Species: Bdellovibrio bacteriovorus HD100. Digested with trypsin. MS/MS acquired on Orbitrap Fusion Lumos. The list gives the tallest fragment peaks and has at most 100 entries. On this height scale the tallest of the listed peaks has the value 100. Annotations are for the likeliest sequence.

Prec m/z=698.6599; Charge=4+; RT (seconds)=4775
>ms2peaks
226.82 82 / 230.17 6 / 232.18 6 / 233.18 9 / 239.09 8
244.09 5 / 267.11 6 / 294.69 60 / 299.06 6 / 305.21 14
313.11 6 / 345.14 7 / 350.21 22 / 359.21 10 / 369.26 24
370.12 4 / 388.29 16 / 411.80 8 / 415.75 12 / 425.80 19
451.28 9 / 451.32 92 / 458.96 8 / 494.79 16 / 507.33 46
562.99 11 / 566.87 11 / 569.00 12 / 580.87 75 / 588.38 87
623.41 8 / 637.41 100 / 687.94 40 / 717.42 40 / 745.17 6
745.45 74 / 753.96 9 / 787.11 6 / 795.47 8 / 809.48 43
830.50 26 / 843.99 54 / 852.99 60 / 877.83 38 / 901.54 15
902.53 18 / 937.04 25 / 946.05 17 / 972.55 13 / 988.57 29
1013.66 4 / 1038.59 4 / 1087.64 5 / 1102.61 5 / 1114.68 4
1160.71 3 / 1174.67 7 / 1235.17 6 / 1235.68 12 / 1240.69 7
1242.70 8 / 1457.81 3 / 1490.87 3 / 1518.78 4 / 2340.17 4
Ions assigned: 451.32: y1 +K[TMTpro], 588.38: y2 +H, 294.69: y2 2+, 717.42: y3 +E, 359.21: y3 2+, 830.50: y4 +L, 415.75: y4 2+, 901.54: y5 +A, 451.28: y5 2+, 988.57: y6 +S, 494.79: y6 2+, 1087.64: y7 +V, 1174.67: y8 +S, 369.26: b1 2+ +[TMTpro]-K[TMTpro], 425.80: b2 2+ +I, 1013.66: b3 +Y, 507.33: b3 2+, 580.87: b4 2+ +F, 637.41: b5 2+ +I, 687.94: b6 2+ +T, 745.45: b7 2+ +D, 809.48: b8 2+ +Q, 852.99: b9 2+ +S, 902.53: b10 2+ +V, 946.05: b11 2+ +S, 350.21: y3-H2O 2+, 843.99: b9-H2O 2+, 937.04: b11-H2O 2+, 972.55: b12-H2O 2+, 244.09: internal DQ, 267.11: internal EH, 345.14: internal TDQ, 305.21: intact tag
Interpretation: [TMTpro]-K[TMTpro]IYFITDQSVSALEHK[TMTpro]
Match confidence: 99%
Modified residues: a TMTpro tag on the N-terminus, a TMTpro tag on K1 and a TMTpro tag on K16
Molecular formula: C110[13C]21H210N24[15N]6O35
Bond coverage: 15 of 15
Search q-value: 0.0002
Measured neutral mass: 2790.610 Da